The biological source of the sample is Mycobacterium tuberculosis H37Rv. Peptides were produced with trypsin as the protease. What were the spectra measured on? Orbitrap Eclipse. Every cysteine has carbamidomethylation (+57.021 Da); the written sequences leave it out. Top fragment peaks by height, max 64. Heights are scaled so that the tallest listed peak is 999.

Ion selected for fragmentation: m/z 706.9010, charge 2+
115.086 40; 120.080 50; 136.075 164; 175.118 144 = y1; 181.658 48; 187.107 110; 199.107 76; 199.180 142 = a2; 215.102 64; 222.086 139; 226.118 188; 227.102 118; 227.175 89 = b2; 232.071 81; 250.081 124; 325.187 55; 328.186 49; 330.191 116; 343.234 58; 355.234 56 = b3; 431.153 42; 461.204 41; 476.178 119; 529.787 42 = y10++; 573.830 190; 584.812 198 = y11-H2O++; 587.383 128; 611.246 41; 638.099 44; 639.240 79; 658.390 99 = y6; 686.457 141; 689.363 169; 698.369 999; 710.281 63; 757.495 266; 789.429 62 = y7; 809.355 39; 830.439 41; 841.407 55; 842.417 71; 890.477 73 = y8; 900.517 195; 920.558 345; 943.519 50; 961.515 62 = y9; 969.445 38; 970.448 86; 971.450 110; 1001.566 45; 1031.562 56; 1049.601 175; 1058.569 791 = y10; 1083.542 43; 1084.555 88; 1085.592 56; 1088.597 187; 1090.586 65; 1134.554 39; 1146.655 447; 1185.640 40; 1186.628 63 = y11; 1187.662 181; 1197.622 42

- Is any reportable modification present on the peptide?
  Modifications to report: none.

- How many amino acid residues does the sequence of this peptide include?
  13 residues.

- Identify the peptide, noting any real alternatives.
  1. LLQPATMALIADR | 0.99